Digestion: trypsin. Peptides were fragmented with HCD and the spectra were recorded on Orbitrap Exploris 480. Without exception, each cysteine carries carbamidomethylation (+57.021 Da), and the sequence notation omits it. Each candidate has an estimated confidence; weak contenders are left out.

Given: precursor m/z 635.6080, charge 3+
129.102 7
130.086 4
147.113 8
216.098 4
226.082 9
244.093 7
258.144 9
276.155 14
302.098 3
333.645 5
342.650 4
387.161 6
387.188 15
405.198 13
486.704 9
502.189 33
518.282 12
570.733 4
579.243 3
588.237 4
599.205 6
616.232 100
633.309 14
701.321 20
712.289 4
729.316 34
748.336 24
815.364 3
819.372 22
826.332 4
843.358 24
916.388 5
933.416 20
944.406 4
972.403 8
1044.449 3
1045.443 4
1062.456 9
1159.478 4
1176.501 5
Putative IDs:
1. RDDDNLNENADDIEEK | 0.99
Theoretical neutral mass: 1903.8032 Da
Precursor error: -0.5 ppm
Explained intensity: 98%
Cleavages seen: 13 of 15
Precursor neutral mass: 1903.802 Da
Stretches of unproven order: R1-D3
Ions assigned: 129.10 -> y1-H2O; 130.09 -> y1-NH3; 147.11 -> y1; 216.10 -> NE-CO internal; 226.08 -> NE-H2O internal; 244.09 -> NE internal; 258.14 -> y2-H2O; 276.16 -> y2; 302.10 -> ADD internal; 387.16 -> b3; 387.19 -> y3-H2O; 405.20 -> y3; 486.70 -> b8²⁺; 502.19 -> b4; 518.28 -> y4; 570.73 -> b10-NH3²⁺; 579.24 -> b10²⁺; 588.24 -> a5; 599.21 -> b5-NH3; 616.23 -> b5; 633.31 -> y5; 701.32 -> a6; 712.29 -> b6-NH3; 729.32 -> b6; 748.34 -> y6; 815.36 -> a7; 819.37 -> y7; 826.33 -> b7-NH3; 843.36 -> b7; 916.39 -> y8-NH3; 933.42 -> y8; 944.41 -> a8; 972.40 -> b8; 1044.45 -> y9-H2O; 1045.44 -> y9-H2O iso1; 1062.46 -> y9; 1159.48 -> y10-NH3; 1176.50 -> y10